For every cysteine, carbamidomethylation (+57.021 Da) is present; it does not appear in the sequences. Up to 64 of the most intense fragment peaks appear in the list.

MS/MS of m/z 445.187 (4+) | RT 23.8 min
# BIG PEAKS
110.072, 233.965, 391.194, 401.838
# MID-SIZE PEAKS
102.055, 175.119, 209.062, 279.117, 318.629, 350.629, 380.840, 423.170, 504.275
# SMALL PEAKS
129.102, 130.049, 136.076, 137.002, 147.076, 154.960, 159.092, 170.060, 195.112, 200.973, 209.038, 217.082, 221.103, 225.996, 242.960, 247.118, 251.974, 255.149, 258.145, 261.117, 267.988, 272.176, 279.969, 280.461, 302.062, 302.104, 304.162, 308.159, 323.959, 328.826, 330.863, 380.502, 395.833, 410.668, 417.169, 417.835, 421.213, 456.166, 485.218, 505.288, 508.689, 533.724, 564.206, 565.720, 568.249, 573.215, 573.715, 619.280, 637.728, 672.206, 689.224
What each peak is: y1 = 175.119 | y2 = 304.162 | y3 = 391.194 | y4 = 504.275 | b6 = 672.206 | b9++ = 508.689 | b10++ = 573.215 | b11++ = 637.728 | y5-H2O++ = 308.159 | b8-H2O++ = 456.166 | b10-H2O++ = 564.206 | imm. E = 102.055 | imm. H = 110.072 | b10++ 13C = 573.715
Candidate: GSHCDDKESEELSER
Chance of being right: 0.99
Elemental formula: C68H108N22O32S
Calculated monoisotopic mass: 1776.7221 Da
Matched intensity: 36%
Measured neutral mass: 1776.719 Da
Order not fixed by the main ion series: G1-D6, K7-S9

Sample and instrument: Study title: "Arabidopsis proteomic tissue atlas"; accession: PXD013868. organism=Arabidopsis thaliana. Conditions of this sample: strain: Columbia-0; genotype: wild type. Digestion protease: trypsin. Which instrument and fragmentation? Q Exactive HF and HCD.